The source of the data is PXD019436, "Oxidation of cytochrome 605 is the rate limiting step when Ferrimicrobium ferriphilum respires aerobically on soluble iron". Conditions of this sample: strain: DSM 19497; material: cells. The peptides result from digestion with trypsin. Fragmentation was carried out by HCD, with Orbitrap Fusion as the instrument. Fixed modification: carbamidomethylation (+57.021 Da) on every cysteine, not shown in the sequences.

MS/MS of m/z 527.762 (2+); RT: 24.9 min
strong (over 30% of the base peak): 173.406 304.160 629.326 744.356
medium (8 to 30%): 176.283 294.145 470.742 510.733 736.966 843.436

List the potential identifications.
1. NPVDPLDER, near certain, 99%

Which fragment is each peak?
mz,ion
629.326,y5
744.356,y6
304.160,y2
470.742,y8++
843.436,y7
294.145,b3-NH3

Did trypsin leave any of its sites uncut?
There are none.

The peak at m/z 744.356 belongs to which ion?
The identity of the m/z 744.356 peak is y6: the last 6 residues (DPLDER), charge 1+.

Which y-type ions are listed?
y2, y5, y6, y7 and y8.

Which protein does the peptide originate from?
Aminopeptidase (pepN, A0A0D8FXE1), residues 707 to 715.